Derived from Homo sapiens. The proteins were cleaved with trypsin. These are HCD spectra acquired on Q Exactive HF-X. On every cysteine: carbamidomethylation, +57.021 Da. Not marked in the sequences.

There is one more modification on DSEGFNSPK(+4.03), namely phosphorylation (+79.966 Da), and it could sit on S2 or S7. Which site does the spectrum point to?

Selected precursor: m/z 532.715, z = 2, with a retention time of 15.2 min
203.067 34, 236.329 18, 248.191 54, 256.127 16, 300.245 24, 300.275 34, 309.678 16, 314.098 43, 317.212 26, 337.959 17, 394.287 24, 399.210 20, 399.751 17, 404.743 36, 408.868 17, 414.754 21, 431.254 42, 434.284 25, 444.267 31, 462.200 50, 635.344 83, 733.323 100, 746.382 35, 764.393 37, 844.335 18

The modified residue is S7: DSEGFNS(+79.97)PK(+4.03). When tested against b2+ at 203.067 and y6+ at 733.323, the placement at S7 holds and the placement at S2 does not.

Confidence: 0.99
What each peak is: [(248.191, "y2+"), (733.323, "y6+"), (203.067, "b2+"), (317.212, "y3-H3PO4+"), (431.254, "y4-H3PO4+"), (635.344, "y6-H3PO4+"), (764.393, "y7-H3PO4+"), (314.098, "b3-H2O+")]